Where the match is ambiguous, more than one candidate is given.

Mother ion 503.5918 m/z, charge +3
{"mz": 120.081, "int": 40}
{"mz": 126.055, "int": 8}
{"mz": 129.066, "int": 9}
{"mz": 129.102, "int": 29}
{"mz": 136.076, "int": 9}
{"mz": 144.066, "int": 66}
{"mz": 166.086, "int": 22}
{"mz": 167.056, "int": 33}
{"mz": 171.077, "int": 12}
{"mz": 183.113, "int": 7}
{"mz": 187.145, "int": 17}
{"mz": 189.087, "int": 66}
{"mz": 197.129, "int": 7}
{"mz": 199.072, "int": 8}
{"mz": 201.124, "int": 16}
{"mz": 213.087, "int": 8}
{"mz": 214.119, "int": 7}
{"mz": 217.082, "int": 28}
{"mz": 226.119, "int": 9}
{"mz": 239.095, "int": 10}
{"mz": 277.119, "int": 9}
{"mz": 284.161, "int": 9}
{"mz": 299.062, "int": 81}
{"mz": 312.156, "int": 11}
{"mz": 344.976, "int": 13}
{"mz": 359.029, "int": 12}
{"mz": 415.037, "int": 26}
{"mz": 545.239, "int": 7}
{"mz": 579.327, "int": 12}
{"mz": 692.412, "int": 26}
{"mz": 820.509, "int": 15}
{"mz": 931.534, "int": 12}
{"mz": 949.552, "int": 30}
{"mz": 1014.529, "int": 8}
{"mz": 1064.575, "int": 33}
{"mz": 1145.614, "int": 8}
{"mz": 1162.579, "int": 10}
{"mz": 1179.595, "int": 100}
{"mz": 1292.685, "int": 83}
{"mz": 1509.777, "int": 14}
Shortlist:
- DTIDDEKLRKEF [99%]
Cleavages seen: 8 of 11; Species: Homo sapiens; Observed mass: 1507.754 Da; Stretches of unproven order: D1-T2, R9-E11
What each peak is:
120.081,immonium F
166.086,y(1)
189.087,a(2)
199.072,b(2)-H2O
217.082,b(2)
277.119,y(2)-H2O
312.156,b(3)-H2O
579.327,y(4)
692.412,y(5)
820.509,y(6)
931.534,y(7)-H2O
949.552,y(7)
1064.575,y(8)
1162.579,y(9)-NH3
1179.595,y(9)
1292.685,y(10)

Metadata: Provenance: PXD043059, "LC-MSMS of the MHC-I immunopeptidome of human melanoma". Taxon: Homo sapiens. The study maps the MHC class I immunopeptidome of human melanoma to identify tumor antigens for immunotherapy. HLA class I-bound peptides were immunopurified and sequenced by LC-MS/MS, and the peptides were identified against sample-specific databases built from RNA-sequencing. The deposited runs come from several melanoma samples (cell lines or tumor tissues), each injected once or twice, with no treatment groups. Sample details: extract: MHC class I immunoprecipitated peptides. Digestion protocol: none (no protease). Acquisition instrument: orbitrap.